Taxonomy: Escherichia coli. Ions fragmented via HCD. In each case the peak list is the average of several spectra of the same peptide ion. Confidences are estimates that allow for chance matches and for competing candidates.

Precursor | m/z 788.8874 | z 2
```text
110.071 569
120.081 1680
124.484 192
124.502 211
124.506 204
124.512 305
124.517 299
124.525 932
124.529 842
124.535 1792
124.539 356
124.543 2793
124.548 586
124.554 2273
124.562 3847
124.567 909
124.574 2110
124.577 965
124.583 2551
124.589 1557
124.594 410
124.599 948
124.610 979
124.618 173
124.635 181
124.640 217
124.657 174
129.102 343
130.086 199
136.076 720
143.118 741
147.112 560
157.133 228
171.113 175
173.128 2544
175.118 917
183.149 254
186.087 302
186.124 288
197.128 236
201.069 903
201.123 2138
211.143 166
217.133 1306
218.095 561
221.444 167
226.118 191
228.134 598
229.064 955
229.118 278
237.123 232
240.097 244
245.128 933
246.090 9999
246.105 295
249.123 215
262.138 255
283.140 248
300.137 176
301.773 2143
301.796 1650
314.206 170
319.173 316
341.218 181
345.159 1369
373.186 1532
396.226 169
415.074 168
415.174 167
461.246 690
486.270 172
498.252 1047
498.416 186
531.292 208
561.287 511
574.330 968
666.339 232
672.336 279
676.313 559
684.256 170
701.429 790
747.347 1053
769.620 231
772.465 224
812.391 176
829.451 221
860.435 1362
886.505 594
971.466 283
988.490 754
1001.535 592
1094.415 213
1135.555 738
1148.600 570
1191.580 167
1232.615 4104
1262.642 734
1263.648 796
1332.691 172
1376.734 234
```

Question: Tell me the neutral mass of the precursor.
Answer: 1575.760 Da. Working: subtract the proton mass 1.00728 from the m/z, then multiply by 2.

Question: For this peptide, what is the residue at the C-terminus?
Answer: The residue is lysine (K).

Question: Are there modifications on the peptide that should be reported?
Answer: Modified: yes (formylation on S10).

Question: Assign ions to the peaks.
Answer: b2+ at 246.09, y11+ at 1232.62, imm(F) at 120.08, int PFQ at 373.19, b3+ at 345.16, y8+ at 860.44, y7+ at 747.35, b2-NH3+ at 229.06, y9+ at 988.49, y10+ at 1135.56, a2+ at 218.10, y1+ at 147.11, y6+ at 676.31, y5+ at 561.29, y1-H2O+ at 129.10, y9-NH3+ at 971.47, int PFQLAD at 672.34, y2+ at 262.14, y12++ at 666.34, y1-NH3+ at 130.09, int PFQL at 486.27

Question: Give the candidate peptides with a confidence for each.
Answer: {"MNVPFQLADS(fo)ALDK": "near certain"}

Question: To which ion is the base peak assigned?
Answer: The m/z 246.090 peak is b2+, meaning the first 2 residues (MN), charge 1+.

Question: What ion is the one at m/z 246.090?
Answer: That's b2+ at m/z 246.090, in other words the first 2 residues (MN), charge 1+.